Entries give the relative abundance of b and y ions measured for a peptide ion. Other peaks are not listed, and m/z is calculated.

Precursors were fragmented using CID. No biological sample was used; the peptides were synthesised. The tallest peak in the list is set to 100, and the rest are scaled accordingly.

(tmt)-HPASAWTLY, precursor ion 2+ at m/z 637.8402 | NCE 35
295.1652 12 y2
347.1977 6 b5^2+
367.2291 18 b1
396.2129 6 y3
440.2374 33 b6^2+
464.2819 12 b2
490.7612 100 b7^2+
535.3190 12 b3
547.3032 97 b8^2+
582.2922 9 y4
622.3510 9 b4
693.3881 27 b5
879.4675 45 b6
908.4512 12 y8
980.5151 21 b7
1093.5992 9 b8

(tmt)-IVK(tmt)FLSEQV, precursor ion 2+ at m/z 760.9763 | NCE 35
343.2543 13 b1
442.3227 8 b2
473.8281 29 b4^2+
530.3702 54 b5^2+
573.8862 31 b6^2+
638.4075 100 b7^2+
702.4368 90 b8^2+
722.3719 2 y6
799.5806 10 b3
946.6490 7 b4
1059.7330 11 b5
1079.6299 15 y7
1146.7651 6 b6
1178.6982 20 y8
1275.8077 8 b7

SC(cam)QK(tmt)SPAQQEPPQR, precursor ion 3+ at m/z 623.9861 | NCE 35
175.1190 1 y1
248.0699 7 b2
249.1452 9 y4^2+
303.1775 1 y2
313.6665 2 y5^2+
367.1968 6 b4^2+
376.1285 4 b3
400.2303 8 y3
410.7129 15 b5^2+
441.7250 2 y7^2+
459.2393 2 b6^2+
477.2436 3 y8^2+
494.7578 25 b7^2+
497.2831 100 y4
525.7700 50 y9^2+
558.7871 29 b8^2+
569.2860 13 y10^2+
687.3377 60 b10^2+
733.3864 9 b4
735.8641 3 b11^2+
747.9149 6 y11^2+
754.3842 19 y6
811.9442 21 y12^2+
820.4185 33 b5
848.4197 17 b13^2+
882.4428 13 y7
953.4799 6 y8
988.5084 3 b7
1050.5327 21 y9
1116.5669 4 b8
1137.5647 3 y10
1373.6681 1 b10

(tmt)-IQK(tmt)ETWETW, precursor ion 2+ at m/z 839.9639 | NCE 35
306.1448 2 y2
343.2543 5 b1
471.3128 3 b2
479.3103 13 b4^2+
529.8342 16 b5^2+
622.8738 17 b6^2+
668.8404 2 y8^2+
687.3951 100 b7^2+
722.3144 4 y5
737.9189 74 b8^2+
828.5707 3 b3
957.6133 6 b4
1058.6610 4 b5
1208.6149 4 y7
1244.7404 3 b6
1336.6735 6 y8
1373.7830 4 b7

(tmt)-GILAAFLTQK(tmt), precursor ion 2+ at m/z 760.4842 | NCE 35
287.1917 32 b1
376.2757 42 y1
400.2757 75 b2
504.3343 37 y2
513.3598 87 b3
584.3969 100 b4
605.3820 90 y3
655.4340 99 b5
718.4661 72 y4
802.5024 74 b6
865.5345 94 y5
915.5865 59 b7
936.5716 94 y6
1007.6087 82 y7
1016.6342 28 b8
1120.6927 73 y8
1144.6927 15 b9
1233.7769 9 y9

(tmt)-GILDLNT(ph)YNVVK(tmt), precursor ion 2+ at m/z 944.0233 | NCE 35
287.1917 5 b1
376.2757 56 y1
400.2757 14 b2
475.3441 22 y2
513.3598 18 b3
516.7701 4 y6^2+
573.7915 2 y7^2+
574.4125 13 y3
628.3867 100 b4
630.3336 4 y8^2+
687.8470 4 y9^2+
688.4555 18 y4
741.4708 26 b5
744.3890 3 y10^2+
800.9311 5 y11^2+
851.5188 83 y5
855.5137 19 b6
1032.5328 4 y6
1036.5277 4 b7
1146.5758 5 y7
1199.5911 1 b8
1259.6598 30 y8
1313.6340 7 b9
1374.6868 6 y9
1412.7024 8 b10
1487.7709 4 y10
1511.7709 15 b11
1600.8549 1 y11

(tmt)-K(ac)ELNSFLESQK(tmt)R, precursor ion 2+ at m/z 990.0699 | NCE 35
400.2757 35 b1
529.3184 48 b2
532.3768 8 y2
612.3509 4 y8^2+
642.4024 29 b3
660.4354 10 y3
669.3724 3 y9^2+
725.9144 21 y10^2+
747.4675 100 y4
756.4453 44 b4
790.4357 12 y11^2+
843.4774 30 b5
876.5101 29 y5
903.0141 61 b11^2+
990.5458 4 b6
1103.6299 28 b7
1136.6625 25 y7
1223.6946 38 y8
1232.6724 75 b8
1319.7045 10 b9
1337.7374 39 y9
1447.7631 7 b10
1450.8215 37 y10
1579.8641 35 y11
1805.0209 25 b11

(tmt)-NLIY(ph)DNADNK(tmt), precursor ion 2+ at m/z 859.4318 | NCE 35
344.2131 29 b1
376.2757 19 y1
457.2972 36 b2
490.3187 100 y2
570.3813 35 b3
605.3456 11 y3
676.3827 10 y4
687.8289 1 y9^2+
790.4257 80 y5
813.4109 14 b4
905.4526 14 y6
928.4379 71 b5
1042.4808 10 b6
1113.5179 10 b7
1148.4823 32 y7
1228.5448 67 b8
1261.5663 16 y8
1342.5878 8 b9
1374.6504 11 y9

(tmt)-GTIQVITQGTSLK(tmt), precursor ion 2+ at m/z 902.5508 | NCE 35
287.1917 4 b1
376.2757 39 y1
388.2393 18 b2
489.3598 15 y2
501.3234 28 b3
576.3918 25 y3
629.3820 95 b4
677.4395 17 y4
708.9348 1 y11^2+
728.4504 96 b5
734.4610 74 y5
841.5345 83 b6
862.5195 26 y6
942.5822 28 b7
963.5672 100 y7
1070.6407 30 b8
1076.6512 94 y8
1127.6622 14 b9
1175.7197 46 y9
1228.7098 18 b10
1303.7783 41 y10
1315.7419 9 b11
1416.8623 14 y11
1428.8259 14 b12
1517.9100 5 y12